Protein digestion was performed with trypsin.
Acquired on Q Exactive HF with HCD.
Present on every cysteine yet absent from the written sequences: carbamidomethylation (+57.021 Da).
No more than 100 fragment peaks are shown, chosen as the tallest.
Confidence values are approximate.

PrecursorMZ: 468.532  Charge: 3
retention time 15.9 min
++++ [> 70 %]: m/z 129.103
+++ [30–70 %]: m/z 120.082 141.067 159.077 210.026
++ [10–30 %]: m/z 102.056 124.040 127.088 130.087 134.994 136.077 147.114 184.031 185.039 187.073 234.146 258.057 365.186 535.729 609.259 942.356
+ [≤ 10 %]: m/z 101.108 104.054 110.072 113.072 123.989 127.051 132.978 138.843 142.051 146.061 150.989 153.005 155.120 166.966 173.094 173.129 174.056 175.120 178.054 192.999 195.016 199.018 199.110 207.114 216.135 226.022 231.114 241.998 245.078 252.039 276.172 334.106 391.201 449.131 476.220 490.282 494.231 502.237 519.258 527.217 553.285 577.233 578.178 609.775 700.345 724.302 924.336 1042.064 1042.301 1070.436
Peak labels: y1 at 147.11; y2 at 234.15; y7 at 942.36; y8++ at 535.73; y9++ at 609.26; b2 at 187.07; y1-H2O at 129.10; y1-NH3 at 130.09; y2-H2O at 216.14; y7-H2O at 924.34; y8-NH3++ at 527.22; a2 at 159.08; internal FKD at 391.20; imm K at 101.11; imm E at 102.06; imm M at 104.05; imm F at 120.08
Candidate sequences:
1. GEFKDW[+15.9949]DEM[+15.9949]SK, 65%